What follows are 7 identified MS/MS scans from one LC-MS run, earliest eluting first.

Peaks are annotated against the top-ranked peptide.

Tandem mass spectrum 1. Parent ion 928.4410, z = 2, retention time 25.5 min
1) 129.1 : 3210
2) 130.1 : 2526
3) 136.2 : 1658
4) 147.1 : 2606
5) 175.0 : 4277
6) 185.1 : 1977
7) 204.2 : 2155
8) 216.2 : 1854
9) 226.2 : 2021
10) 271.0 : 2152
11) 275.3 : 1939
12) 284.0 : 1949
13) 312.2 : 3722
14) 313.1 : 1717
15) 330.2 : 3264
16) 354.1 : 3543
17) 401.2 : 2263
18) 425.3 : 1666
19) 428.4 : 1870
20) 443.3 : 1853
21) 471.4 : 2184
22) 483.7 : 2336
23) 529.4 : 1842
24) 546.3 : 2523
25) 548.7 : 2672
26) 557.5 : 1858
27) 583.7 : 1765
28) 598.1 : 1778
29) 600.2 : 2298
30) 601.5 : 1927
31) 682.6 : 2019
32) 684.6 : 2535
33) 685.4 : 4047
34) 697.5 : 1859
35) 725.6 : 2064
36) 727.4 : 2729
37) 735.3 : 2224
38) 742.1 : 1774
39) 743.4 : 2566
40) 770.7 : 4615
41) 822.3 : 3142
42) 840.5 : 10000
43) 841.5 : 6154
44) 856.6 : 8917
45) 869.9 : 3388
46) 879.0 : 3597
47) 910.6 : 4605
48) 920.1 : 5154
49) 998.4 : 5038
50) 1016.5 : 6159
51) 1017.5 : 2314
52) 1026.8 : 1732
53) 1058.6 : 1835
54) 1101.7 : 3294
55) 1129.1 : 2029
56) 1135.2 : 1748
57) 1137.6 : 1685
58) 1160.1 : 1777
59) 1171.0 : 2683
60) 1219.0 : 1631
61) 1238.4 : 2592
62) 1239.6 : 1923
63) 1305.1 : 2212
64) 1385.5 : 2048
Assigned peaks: a2 = 129.1, y1 = 147.1, b3 = 271.0, b4-H2O = 354.1, a5 = 443.3, b5 = 471.4, b11++ = 557.5, b6-H2O = 600.2, b6-NH3 = 601.5, a7 = 727.4, y7 = 743.4, y8 = 840.5, y8 isotope = 841.5, y10 = 998.4, b10 = 1016.5, b10 isotope = 1017.5, y11 = 1101.7, y12 = 1238.4, y12 isotope = 1239.6, y13 = 1385.5
Interpretation: GVNTVFHCASPPPSSNNK (90%)
Precursor neutral mass: 1854.867 Da

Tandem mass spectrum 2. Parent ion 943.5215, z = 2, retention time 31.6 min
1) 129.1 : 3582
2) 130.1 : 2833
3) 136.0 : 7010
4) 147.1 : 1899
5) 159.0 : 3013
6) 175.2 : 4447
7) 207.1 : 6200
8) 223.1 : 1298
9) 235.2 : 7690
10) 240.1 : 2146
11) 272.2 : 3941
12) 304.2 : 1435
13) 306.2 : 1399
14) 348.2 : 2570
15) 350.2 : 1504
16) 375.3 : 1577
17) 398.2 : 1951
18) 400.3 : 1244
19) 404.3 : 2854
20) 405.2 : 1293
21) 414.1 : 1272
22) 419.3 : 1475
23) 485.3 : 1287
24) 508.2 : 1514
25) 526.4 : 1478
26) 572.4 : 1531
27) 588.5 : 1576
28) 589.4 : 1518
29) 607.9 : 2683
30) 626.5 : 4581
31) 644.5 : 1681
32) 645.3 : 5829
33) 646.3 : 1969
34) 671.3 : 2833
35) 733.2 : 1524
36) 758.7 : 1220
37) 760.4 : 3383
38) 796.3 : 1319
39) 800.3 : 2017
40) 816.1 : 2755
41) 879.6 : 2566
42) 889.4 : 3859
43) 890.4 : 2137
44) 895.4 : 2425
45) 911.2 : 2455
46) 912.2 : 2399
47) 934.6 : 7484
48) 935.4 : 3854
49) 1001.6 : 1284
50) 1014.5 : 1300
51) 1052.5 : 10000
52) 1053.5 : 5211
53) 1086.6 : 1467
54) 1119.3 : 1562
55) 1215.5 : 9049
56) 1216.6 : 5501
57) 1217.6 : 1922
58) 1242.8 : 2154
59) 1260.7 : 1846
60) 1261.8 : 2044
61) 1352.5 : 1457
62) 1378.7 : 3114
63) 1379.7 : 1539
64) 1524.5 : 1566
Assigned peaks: y1 = 175.2, b3 = 398.2, b10++ = 572.4, b5 = 626.5, y6 = 644.5, y8 = 800.3, y16++ = 879.6, precursor-H2O++ = 934.6, b9 = 1086.6, b11 = 1242.8, y12 = 1260.7
Interpretation: KIRLDTETEGVPSTAIR (90%)
Chemical formula: C80H140N24O28
Precursor neutral mass: 1885.028 Da

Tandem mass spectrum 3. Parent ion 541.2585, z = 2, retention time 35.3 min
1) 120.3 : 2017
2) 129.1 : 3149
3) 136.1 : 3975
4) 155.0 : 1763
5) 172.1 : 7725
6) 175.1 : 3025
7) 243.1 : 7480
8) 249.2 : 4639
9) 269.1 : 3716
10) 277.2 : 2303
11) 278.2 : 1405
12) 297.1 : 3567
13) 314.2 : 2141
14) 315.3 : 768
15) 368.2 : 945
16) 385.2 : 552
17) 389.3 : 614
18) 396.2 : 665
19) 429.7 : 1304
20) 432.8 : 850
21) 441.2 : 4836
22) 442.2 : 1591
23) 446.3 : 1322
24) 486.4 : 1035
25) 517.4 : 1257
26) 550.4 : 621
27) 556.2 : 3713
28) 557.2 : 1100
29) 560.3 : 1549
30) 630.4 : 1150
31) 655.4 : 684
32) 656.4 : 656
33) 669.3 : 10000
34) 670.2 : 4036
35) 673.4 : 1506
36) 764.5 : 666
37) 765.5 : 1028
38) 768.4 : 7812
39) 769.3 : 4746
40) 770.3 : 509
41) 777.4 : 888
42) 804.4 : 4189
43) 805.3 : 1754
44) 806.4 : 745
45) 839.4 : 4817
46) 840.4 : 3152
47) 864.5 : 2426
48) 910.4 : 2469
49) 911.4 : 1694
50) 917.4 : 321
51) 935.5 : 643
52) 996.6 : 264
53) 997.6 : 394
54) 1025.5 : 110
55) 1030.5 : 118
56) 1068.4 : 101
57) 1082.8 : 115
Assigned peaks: immonium Y = 136.1, b2-NH3 = 155.0, b2 = 172.1, y1 = 175.1, b3 = 243.1, y2 = 278.2, b4-NH3 = 297.1, b4 = 314.2, b5-NH3 = 396.2, y3 = 441.2, y3 isotope = 442.2, y4 = 556.2, y4 isotope = 557.2, y5 = 669.3, y5 isotope = 670.2, y6 = 768.4, y6 isotope = 769.3, b8 = 804.4, b8 isotope = 805.3, y7 = 839.4, y7 isotope = 840.4, y8 = 910.4, y8 isotope = 911.4
Interpretation: GNAAVLDYCR (90%)
Precursor neutral mass: 1080.502 Da

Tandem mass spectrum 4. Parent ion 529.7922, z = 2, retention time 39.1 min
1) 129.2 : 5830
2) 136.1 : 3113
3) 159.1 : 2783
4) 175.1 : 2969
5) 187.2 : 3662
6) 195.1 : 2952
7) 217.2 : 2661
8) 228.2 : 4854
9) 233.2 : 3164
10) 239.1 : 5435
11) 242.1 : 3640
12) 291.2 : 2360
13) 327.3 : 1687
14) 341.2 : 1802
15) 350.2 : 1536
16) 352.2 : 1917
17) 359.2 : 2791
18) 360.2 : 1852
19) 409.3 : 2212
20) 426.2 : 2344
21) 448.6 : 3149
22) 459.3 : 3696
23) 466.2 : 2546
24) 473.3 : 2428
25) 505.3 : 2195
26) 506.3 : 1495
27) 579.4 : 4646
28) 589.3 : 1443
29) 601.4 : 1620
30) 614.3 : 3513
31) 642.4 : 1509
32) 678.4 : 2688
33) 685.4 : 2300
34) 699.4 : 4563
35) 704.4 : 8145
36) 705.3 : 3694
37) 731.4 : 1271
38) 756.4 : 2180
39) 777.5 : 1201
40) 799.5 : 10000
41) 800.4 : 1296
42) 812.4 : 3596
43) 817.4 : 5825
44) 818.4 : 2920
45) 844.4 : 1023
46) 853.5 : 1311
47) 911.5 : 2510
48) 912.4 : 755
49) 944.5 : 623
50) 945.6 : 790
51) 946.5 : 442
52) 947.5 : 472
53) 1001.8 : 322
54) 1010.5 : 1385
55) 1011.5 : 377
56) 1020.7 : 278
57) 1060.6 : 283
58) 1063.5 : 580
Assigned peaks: b2 = 129.2, y1 = 175.1, y2-H2O = 228.2, b3 = 242.1, a4 = 327.3, y3 = 360.2, y7++ = 409.3, y8++ = 466.2, y4 = 473.3, y5 = 601.4, b7 = 699.4, y6 = 704.4, y6 isotope = 705.3, y7 = 817.4, y7 isotope = 818.4
Interpretation: AGIICQLNAR (90%)
Precursor neutral mass: 1057.570 Da

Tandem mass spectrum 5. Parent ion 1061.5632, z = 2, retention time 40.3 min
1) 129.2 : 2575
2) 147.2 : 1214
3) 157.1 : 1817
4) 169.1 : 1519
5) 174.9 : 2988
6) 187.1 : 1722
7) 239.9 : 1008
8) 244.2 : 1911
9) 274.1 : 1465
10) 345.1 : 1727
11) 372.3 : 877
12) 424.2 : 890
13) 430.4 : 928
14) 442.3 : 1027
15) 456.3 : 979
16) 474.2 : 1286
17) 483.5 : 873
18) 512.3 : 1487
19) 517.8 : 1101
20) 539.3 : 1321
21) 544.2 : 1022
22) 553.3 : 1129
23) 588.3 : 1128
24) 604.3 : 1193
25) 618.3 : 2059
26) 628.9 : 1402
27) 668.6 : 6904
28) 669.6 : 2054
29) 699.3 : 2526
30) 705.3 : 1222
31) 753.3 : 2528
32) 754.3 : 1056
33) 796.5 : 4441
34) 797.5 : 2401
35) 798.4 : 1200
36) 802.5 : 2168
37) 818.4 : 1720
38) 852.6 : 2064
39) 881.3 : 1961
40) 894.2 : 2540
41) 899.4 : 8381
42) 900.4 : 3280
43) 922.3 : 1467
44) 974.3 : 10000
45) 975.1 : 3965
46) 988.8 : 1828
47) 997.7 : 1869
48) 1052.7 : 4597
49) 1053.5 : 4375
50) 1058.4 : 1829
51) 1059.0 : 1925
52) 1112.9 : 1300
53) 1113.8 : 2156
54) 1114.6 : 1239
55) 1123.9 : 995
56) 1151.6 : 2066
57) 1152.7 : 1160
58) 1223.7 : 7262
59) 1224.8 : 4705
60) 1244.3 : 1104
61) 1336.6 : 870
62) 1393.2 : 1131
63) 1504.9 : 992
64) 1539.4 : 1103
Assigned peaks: a1 or y1-H2O = 129.2, y1 = 147.2, b4 = 512.3, y6 = 618.3, y7 = 705.3, y8 = 802.5, y9 = 899.4, y9 isotope = 900.4, b18++ = 988.8, precursor-H2O++ = 1052.7, b10 = 1223.7, b10 isotope = 1224.8, y12-NH3 = 1336.6, b13 = 1504.9
Interpretation: RLLEGLSYYKPPSPSSAEK (90%)
Chemical formula: C96H152N24O30
Precursor neutral mass: 2121.112 Da

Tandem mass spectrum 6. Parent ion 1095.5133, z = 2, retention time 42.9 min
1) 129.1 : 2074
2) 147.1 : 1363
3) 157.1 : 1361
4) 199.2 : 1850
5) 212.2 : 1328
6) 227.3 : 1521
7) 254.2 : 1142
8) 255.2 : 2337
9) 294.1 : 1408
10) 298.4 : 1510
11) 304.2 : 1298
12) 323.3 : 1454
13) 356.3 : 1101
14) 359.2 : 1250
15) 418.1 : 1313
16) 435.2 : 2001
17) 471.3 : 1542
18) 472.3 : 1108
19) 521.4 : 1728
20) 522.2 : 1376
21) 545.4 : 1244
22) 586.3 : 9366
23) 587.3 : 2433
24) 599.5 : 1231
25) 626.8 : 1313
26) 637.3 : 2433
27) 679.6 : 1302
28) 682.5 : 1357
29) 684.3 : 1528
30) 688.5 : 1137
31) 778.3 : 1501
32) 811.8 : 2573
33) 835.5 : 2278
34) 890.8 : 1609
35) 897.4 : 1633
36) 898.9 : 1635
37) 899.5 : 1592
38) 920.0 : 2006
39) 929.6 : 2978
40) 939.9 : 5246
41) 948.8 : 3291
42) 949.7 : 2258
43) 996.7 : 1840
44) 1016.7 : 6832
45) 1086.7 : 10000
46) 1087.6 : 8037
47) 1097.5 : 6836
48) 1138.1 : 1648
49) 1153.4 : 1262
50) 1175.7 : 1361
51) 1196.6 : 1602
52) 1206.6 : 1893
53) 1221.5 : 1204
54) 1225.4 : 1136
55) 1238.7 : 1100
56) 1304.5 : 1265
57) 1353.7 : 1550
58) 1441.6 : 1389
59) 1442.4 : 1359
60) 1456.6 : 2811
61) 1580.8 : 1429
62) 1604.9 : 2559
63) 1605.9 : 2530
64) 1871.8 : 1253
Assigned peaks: y1-H2O = 157.1, y2-H2O = 254.2, y2-NH3 = 255.2, y3 = 359.2, b3-NH3 = 418.1, b3 = 435.2, y5 = 586.3, y6-NH3 = 684.3, precursor-H2O++ = 1086.7, y12 = 1353.7, y13 = 1456.6, b14 = 1604.9, b14 isotope = 1605.9
Interpretation: YRDVAECGPQQELDLNSPR (90%)
Precursor neutral mass: 2189.012 Da

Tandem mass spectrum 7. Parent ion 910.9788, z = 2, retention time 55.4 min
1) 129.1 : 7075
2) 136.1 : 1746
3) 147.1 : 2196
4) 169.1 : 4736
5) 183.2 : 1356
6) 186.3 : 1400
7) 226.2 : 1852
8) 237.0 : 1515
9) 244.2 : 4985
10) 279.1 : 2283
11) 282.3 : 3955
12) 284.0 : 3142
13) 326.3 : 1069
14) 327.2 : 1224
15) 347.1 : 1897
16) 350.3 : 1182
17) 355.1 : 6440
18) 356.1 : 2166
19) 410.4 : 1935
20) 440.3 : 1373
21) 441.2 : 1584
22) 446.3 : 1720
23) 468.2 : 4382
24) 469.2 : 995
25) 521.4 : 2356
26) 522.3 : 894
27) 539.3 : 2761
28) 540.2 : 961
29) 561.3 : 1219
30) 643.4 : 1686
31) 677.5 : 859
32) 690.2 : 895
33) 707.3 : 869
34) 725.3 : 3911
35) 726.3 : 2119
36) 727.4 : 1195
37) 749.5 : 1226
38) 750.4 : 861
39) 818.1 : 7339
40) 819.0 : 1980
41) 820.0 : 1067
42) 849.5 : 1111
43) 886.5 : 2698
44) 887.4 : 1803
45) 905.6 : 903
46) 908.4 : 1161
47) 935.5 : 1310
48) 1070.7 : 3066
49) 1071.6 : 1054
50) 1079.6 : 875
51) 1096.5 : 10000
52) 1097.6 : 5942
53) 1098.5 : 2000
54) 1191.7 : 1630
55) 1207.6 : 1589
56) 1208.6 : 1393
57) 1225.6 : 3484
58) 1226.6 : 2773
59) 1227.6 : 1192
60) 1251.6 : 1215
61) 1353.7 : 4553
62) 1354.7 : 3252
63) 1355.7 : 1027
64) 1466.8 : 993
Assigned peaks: y1-H2O = 129.1, y1 = 147.1, b2-H2O = 169.1, y2 = 244.2, b3 = 284.0, a4 = 327.2, y3 = 347.1, b4 = 355.1, b4 isotope = 356.1, a5 = 440.3, y4 = 446.3, b5 = 468.2, b5 isotope = 469.2, y5 = 561.3, y12++ = 677.5, y6 = 690.2, b7-H2O = 707.3, b7 = 725.3, b7 isotope = 726.3, y15++ = 818.1, y8 = 886.5, y8 isotope = 887.4, b9 = 935.5, y10 = 1096.5, y10 isotope = 1097.6, y11 = 1225.6, y11 isotope = 1226.6, y12 = 1353.7, y12 isotope = 1354.7, y13 = 1466.8
Interpretation: ADPAIKEPLPVEDVCPK (90%)
Precursor neutral mass: 1819.943 Da

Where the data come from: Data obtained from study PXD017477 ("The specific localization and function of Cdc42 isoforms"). The biological source of the sample is Homo sapiens. The digesting enzyme was trypsin. Note that the data were acquired on Orbitrap Fusion with HCD fragmentation. Low-resolution MS/MS; allow 0.5 m/z on fragment masses.